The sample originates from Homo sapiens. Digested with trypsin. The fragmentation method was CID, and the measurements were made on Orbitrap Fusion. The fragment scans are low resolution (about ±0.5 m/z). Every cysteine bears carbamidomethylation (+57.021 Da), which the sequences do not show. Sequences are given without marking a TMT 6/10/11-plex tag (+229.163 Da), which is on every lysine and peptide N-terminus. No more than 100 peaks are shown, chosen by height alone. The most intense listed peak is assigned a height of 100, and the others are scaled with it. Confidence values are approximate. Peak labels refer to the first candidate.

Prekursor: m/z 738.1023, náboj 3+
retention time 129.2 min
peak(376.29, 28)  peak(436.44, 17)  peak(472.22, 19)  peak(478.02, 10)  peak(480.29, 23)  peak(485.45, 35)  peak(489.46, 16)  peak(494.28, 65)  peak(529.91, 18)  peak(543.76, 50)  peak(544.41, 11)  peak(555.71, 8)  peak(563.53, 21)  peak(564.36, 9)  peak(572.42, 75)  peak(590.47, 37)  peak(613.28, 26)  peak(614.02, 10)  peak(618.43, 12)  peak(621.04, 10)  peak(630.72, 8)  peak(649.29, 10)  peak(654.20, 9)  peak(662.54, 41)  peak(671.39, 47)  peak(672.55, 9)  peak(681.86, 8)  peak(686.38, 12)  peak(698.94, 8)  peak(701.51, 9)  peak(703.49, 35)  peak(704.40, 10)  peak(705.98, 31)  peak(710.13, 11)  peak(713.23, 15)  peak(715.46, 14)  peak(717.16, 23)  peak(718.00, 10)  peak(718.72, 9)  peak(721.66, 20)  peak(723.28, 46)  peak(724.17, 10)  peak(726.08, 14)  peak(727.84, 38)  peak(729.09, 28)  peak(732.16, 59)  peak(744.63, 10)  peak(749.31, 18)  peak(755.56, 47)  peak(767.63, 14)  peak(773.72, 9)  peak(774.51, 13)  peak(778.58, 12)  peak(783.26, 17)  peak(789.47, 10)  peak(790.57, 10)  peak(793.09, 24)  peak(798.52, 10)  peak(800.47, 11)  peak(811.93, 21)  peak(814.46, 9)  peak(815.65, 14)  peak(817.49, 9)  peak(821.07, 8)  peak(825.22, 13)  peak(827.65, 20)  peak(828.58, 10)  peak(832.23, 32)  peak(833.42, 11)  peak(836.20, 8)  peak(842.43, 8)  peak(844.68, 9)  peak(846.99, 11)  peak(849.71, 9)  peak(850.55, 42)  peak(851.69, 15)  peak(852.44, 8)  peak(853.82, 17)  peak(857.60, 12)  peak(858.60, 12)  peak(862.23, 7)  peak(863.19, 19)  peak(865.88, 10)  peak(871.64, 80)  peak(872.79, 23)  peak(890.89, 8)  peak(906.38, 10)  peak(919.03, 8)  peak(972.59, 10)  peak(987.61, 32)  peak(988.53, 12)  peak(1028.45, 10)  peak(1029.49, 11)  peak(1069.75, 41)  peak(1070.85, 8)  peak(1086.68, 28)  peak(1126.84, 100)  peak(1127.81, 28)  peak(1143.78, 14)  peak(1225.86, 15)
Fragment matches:
y1+ 376.29
y2+ 489.46
y3+ 590.47
y4+ 703.49
y5+ 774.51
y6+ 871.64
y7+ 972.59
y8+ 1069.75
y9+ 1126.84
y10+ 1225.86
y11++ 681.86
b5+ 850.55
b6+ 987.61
b6++ 494.28
b7+ 1086.68
b8++ 572.42
b9++ 621.04
b10++ 671.39
b12++ 755.56
b13++ 811.93
b15++ 919.03
b10-H2O++ 662.54
parent-H2O+++ 732.16
y4+ M+1 704.40
b5+ M+1 851.69
y6+ M+1 872.79
b6+ M+1 988.53
y8+ M+1 1070.85
y9+ M+1 1127.81
Interpretation: GYIWTHVGPTPAITIK
How sure: very strong
Modified residues: only the fixed ones
Chemical formula: C100[13C]8H168N22[15N]2O25
Monoisotopic mass: 2211.2822 Da
Error: +1.3 ppm
Explained intensity: 48%
Protein match: GATA zinc finger domain-containing protein 1 (GATAD1, Q8WUU5)
Position in protein: 247-262
Protein's organism: Homo sapiens
Residues the ladder does not order: G1-T5